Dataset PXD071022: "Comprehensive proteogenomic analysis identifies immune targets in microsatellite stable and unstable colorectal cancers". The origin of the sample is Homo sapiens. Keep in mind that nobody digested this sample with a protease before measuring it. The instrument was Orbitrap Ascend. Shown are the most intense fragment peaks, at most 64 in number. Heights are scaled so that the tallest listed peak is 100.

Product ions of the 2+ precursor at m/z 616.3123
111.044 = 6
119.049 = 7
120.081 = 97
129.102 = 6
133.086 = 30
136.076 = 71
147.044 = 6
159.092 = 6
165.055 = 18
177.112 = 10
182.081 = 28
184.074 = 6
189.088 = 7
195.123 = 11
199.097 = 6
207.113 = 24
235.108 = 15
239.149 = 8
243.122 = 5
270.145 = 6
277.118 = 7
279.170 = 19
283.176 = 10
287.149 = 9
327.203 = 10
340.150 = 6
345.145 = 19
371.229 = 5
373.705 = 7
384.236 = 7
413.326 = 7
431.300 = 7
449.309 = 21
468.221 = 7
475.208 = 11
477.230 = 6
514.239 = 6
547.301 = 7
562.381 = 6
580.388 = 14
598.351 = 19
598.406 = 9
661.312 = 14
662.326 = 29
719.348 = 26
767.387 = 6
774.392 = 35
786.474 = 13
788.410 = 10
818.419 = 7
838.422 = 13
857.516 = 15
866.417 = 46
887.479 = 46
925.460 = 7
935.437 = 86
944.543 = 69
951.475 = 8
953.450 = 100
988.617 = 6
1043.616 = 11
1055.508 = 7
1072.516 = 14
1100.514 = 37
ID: RQVYDGFSFI
Probability: 99%
PTMs: none; Chemical formula: C58H82N14O16; Calculated monoisotopic mass: 1230.6033 Da; Precursor mass error: +5.5 ppm; Backbone bonds with an ion: 7 of 9; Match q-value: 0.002; Protein match: Translin-associated protein X (TSNAX, Q99598); Residues: 222-231; Neutral mass: 1230.610 Da
What each peak is:
111.044 = 6 ?
119.049 = 7 ?
120.081 = 97 immonium F
129.102 = 6 ?
133.086 = 30 ?
136.076 = 71 immonium Y
147.044 = 6 ?
159.092 = 6 ?
165.055 = 18 ?
177.112 = 10 ?
182.081 = 28 ?
184.074 = 6 ?
189.088 = 7 ?
195.123 = 11 ?
199.097 = 6 ?
207.113 = 24 internal FS-CO
235.108 = 15 internal FS
239.149 = 8 ?
243.122 = 5 ?
270.145 = 6 ?
277.118 = 7 ?
279.170 = 19 y2
283.176 = 10 ?
287.149 = 9 ?
327.203 = 10 ?
340.150 = 6 ?
345.145 = 19 ?
371.229 = 5 ?
373.705 = 7 ?
384.236 = 7 b3
413.326 = 7 ?
431.300 = 7 ?
449.309 = 21 ?
468.221 = 7 b8-H2O^2
475.208 = 11 ?
477.230 = 6 b8^2
514.239 = 6 ?
547.301 = 7 b4
562.381 = 6 ?
580.388 = 14 ?
598.351 = 19 ?
598.406 = 9 ?
661.312 = 14 ?
662.326 = 29 b5
719.348 = 26 b6
767.387 = 6 ?
774.392 = 35 ?
786.474 = 13 ?
788.410 = 10 ?
818.419 = 7 ?
838.422 = 13 a7
857.516 = 15 ?
866.417 = 46 b7
887.479 = 46 ?
925.460 = 7 ?
935.437 = 86 b8-H2O
944.543 = 69 ?
951.475 = 8 ?
953.450 = 100 b8
988.617 = 6 ?
1043.616 = 11 ?
1055.508 = 7 ?
1072.516 = 14 a9
1100.514 = 37 b9
Apparently also in the isolation window: VYNHFLLYY (2+), giving 182.08 (y1), 345.15 (y2), 514.24 (b4), 661.31 (b5), 774.39 (b6), 887.48 (b7)